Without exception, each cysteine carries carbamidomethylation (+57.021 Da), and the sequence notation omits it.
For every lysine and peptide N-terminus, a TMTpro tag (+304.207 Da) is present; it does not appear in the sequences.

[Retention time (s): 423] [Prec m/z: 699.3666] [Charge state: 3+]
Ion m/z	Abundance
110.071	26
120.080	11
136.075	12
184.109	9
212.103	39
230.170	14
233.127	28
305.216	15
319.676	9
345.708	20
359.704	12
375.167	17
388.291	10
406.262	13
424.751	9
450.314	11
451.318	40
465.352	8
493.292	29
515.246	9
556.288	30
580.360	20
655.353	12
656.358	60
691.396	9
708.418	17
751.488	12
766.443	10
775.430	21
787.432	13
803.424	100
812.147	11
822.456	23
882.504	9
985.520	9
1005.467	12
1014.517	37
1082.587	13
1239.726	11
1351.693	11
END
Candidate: TSYFPNPYNQEK (secure, 99%)
Modifications: only the fixed ones | Elemental formula: C84[13C]14H144N18[15N]4O28 | Monoisotopic mass: 2095.0872 Da | Explained intensity: 66% | Bonds covered: 10 of 11 | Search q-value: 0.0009 | Protein's organism: Homo sapiens | Neutral mass: 2095.078 Da | Order not shown by the fragments: P5-N6
Marked peaks:
Imm-F 120.080
Imm-Y 136.075
internal PN-CO 184.109
internal PN 212.103
intact tag 305.216
y3-H2O(2+) 345.708
internal NPY 375.167
b1 406.262
y1 451.318
b2 493.292
y2 580.360
b3 656.358
y3-NH3 691.396
y3 708.418
a4 775.430
b4 803.424
y4 822.456
y5 985.520
b6 1014.517
y6 1082.587

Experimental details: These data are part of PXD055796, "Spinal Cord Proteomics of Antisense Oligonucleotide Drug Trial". Sample organism: Homo sapiens. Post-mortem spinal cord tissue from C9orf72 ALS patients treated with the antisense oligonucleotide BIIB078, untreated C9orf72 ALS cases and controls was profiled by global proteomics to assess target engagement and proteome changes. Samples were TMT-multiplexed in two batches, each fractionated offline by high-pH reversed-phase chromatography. The protein sample was treated with trypsin for digestion. Which instrument and fragmentation? Orbitrap Astral and HCD.